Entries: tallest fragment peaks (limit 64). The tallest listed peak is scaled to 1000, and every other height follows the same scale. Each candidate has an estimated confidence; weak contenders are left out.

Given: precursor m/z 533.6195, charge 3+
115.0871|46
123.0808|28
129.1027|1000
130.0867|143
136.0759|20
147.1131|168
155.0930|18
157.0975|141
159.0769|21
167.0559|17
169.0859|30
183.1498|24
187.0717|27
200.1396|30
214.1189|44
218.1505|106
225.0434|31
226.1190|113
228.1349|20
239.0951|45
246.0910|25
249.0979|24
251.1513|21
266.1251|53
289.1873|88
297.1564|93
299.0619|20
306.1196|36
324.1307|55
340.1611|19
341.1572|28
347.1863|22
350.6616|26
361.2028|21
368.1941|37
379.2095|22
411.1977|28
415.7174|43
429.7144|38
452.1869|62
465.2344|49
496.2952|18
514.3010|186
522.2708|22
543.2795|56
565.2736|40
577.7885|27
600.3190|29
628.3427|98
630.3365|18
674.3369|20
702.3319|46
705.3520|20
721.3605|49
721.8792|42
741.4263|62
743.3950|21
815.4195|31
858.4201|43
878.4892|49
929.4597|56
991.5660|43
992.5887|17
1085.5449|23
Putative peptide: GVGEHQLHINPQAAK (prob. 99%)
Modifications: none
Theoretical neutral mass: 1597.8325 Da
Precursor error: +2.6 ppm
Measured neutral mass: 1597.837 Da
Order not fixed by the main ion series: G1-V2, E4-Q6, P11-Q12
Assignments: 129.1027 (a2), 130.0867 (y1-NH3), 147.1131 (y1), 157.0975 (b2), 159.0769 (internal-GE-CO), 187.0717 (internal-GE), 200.1396 (y2-H2O), 214.1189 (b3), 218.1505 (y2), 226.1190 (internal-PQ), 228.1349 (internal-IN), 251.1513 (internal-LH), 266.1251 (internal-HQ), 289.1873 (y3), 297.1564 (internal-PQA), 306.1196 (internal-GEH-H2O), 324.1307 (internal-GEH), 340.1611 (internal-NPQ), 368.1941 (internal-PQAA), 379.2095 (internal-HQL), 411.1977 (internal-NPQA), 429.7144 (b8++), 452.1869 (internal-GEHQ), 514.3010 (y5), 543.2795 (b10++), 628.3427 (y6), 721.3605 (b7), 721.8792 (y13++), 741.4263 (y7), 858.4201 (b8), 878.4892 (y8), 991.5660 (y9), 1085.5449 (b10)

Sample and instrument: Material from Nitrospira moscoviensis was analysed. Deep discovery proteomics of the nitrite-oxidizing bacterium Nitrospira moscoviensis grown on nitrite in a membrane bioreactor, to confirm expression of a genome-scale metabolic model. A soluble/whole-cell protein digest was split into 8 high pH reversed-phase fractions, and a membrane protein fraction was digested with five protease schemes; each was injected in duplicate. Conditions of this sample: strain: M-1; genome: NZ_CP011801.1; material: cells; medium: NOB mineral salts medium with nitrite; setting: membrane bioreactor, steady state; extract: membrane protein fraction (DDM solubilised). The peptides come from proteins digested with trypsin. MS used: Q Exactive.